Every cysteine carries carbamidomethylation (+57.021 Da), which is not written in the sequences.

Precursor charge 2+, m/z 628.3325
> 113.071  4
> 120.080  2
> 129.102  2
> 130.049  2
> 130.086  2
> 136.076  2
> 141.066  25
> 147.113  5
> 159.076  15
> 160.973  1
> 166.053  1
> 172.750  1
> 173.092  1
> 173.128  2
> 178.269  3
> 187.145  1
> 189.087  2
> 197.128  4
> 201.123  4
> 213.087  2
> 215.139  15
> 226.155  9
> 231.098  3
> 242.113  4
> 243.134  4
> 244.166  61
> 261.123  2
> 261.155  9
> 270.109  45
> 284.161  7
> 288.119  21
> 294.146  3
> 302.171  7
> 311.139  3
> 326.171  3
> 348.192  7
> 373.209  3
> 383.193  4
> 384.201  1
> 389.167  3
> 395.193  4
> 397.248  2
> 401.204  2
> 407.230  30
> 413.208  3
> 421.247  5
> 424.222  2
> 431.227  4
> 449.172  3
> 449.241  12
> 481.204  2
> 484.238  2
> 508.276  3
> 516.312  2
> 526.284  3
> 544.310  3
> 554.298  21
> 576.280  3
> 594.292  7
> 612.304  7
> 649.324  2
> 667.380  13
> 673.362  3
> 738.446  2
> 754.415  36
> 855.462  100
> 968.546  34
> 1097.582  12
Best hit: GTEITSIFYPK
Confidence: 99%
Other contenders: none
Modified residues: none; Chemical formula: C59H90N12O18; Monoisotopic mass: 1254.6496 Da; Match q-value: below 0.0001; Measured neutral mass: 1254.650 Da
Labelled peaks:
120.08	imm. F
129.10	y1-H2O
130.09	y1-NH3
136.08	imm. Y
141.07	b2-H2O
147.11	y1
159.08	b2
173.13	internal SI-CO
187.15	internal IT-CO
189.09	internal TS
197.13	internal IT-H2O
201.12	internal SI
213.09	internal TE-H2O
215.14	internal IT
226.16	y2-H2O
231.10	internal TE
243.13	internal EI
244.17	y2
261.12	internal YP
270.11	b3-H2O
284.16	internal ITS-H2O
288.12	b3
302.17	internal ITS
311.14	internal FY
348.19	internal SIF
373.21	a4
383.19	b4-H2O
401.20	b4
407.23	y3
424.22	internal IFY
449.24	internal TSIF
484.24	b5-H2O
554.30	y4
667.38	y5
754.42	y6
855.46	y7
968.55	y8
1097.58	y9

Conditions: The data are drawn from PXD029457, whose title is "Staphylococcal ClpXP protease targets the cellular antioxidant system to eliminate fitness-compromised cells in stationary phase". The sample is from Staphylococcus aureus. The proteins were cleaved with trypsin. The spectra were recorded on Orbitrap Fusion Lumos.